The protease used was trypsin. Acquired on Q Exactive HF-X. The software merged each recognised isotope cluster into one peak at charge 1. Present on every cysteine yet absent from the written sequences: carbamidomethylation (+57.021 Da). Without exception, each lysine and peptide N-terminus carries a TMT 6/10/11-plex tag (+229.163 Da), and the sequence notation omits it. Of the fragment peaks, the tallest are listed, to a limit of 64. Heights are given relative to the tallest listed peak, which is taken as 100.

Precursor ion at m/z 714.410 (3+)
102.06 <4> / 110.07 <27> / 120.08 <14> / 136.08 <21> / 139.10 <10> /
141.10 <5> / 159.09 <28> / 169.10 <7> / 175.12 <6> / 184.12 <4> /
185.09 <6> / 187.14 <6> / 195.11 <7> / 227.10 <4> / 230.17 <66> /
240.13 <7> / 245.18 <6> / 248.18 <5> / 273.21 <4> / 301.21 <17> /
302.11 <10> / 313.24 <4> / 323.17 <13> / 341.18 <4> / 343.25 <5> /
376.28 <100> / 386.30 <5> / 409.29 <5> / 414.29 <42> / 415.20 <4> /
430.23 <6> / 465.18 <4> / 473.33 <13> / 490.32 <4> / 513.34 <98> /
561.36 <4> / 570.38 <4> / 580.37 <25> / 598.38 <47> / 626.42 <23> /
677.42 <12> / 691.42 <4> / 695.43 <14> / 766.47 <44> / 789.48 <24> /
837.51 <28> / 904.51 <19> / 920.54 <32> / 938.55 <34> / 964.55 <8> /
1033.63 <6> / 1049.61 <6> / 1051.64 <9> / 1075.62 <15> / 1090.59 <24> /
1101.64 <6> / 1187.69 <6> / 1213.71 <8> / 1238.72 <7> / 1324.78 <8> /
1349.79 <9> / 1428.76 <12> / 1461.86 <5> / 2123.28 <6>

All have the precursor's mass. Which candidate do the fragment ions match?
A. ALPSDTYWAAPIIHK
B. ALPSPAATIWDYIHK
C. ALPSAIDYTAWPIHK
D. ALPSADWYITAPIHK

B
In terms of matched b and y ions, the counts are 6 for A, 14 for B, 6 for C and 6 for D.

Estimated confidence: 99%
Peak annotations: 376.28 is y1; 513.34 is y2; 230.17 is intact tag; 598.38 is b4; 766.47 is b6; 414.29 is b2; 938.55 is b8; 920.54 is b8-H2O; 837.51 is b7; 159.09 is immonium W; 110.07 is immonium H; 580.37 is b4-H2O; 789.48 is y4; 1090.59 is y6; 626.42 is y3; 136.08 is immonium Y; 904.51 is y5; 301.21 is b1; 695.43 is b5; 677.42 is b5-H2O; 302.11 is int(WD); 1051.64 is b9; 240.13 is int(PAA); 169.10 is int(PA); 1033.63 is b9-H2O; 185.09 is int(PS); 386.30 is a2; 141.10 is int(PA-CO); 341.18 is int(PAAT); 415.20 is int(IWD); 570.38 is a4; 273.21 is a1; 465.18 is int(WDY)